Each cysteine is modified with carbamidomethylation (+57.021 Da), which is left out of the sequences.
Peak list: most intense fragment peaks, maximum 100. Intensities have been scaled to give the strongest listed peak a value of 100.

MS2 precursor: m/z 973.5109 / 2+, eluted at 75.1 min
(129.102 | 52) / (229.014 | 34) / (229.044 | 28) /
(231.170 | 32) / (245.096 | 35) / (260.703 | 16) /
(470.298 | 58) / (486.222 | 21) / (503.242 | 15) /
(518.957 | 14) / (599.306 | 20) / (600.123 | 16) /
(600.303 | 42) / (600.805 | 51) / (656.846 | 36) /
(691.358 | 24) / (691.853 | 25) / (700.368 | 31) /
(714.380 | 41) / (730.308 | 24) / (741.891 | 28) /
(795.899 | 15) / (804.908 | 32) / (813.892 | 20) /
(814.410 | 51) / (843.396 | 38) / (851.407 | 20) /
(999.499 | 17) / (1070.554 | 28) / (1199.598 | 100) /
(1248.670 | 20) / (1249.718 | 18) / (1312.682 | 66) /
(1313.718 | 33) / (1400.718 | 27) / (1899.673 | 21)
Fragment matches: y2 (231.170), b4 (470.298), b6 (714.380), b10 (1070.554), b11 (1199.598), b11++ (600.303), b12 (1312.682), b12++ (656.846), b13++ (700.368), b13-H2O++ (691.358), b13-NH3++ (691.853), internal PM[+15.9949] (245.096), internal PSTAE (486.222), internal PSTAEI (599.306), b11++ isotope (600.805)
Sequence: KVLEPM[+15.9949]PSTAEISTSGAVL
Estimated confidence: very likely, 90%
Modified residues: oxidation on M6
Calculated mass: 1945.0078 Da
Explained intensity: 53%
Bonds covered: 7 of 18
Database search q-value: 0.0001
Protein: Contactin-1 (CNTN1, Q12860)
Protein positions: 277-295
Precursor neutral mass: 1945.007 Da
Stretches of unproven order: K1-E4, P5-M6, P7-A10, T14-A17, V18-L19

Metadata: The origin of the sample is Homo sapiens. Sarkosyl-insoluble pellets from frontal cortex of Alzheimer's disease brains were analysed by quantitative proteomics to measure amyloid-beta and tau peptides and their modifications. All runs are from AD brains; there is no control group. Sample details: material: frontal cortex; clinical group: Alzheimer's disease. Digestion enzyme: Lys-N. Tandem mass spectra were obtained on Orbitrap Eclipse by means of HCD fragmentation.